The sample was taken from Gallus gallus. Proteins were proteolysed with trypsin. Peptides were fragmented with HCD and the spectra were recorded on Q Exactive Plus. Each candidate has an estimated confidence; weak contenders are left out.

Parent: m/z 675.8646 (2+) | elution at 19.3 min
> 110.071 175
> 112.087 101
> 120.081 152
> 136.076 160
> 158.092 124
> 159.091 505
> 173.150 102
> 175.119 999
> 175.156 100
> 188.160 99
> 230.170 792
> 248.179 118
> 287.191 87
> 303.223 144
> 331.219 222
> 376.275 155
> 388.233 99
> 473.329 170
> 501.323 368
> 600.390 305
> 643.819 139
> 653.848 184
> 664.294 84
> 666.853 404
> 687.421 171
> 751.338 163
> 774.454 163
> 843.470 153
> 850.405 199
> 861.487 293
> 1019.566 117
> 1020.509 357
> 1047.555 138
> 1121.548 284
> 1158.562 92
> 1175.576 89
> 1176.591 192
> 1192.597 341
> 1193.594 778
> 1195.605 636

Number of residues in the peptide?
The peptide is 10 residues long.

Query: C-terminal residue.
R, that is, arginine.

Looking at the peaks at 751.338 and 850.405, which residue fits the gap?
The spacing of 99.067 matches valine (V), whose residue mass is 99.068.

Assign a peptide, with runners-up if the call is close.
1) (+229.16)-TGLVSSSWER [very high, 99%]

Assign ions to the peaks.
112.087 = imm(R-NH3) | 158.092 = y1-NH3 | 159.091 = imm(W) | 175.119 = y1 | 230.170 = intact tag | 303.223 = a1 | 331.219 = b1 | 388.233 = b2 | 473.329 = a3 | 501.323 = b3 | 600.390 = b4 | 666.853 = precursor-H2O++ | 687.421 = b5 | 751.338 = y6 | 774.454 = b6 | 843.470 = b7-H2O | 850.405 = y7 | 861.487 = b7 | 1019.566 = a8 | 1020.509 = y9 | 1047.555 = b8

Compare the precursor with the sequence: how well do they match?
The mass error is +0.3 ppm, as the calculated m/z is 675.8644.

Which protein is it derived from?
DCC-interacting protein 13-alpha (APPL1, A0A8V1ACC0), residues 290 to 299.

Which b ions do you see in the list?
b1, b2, b3, b4, b5, b6, b7 and b8.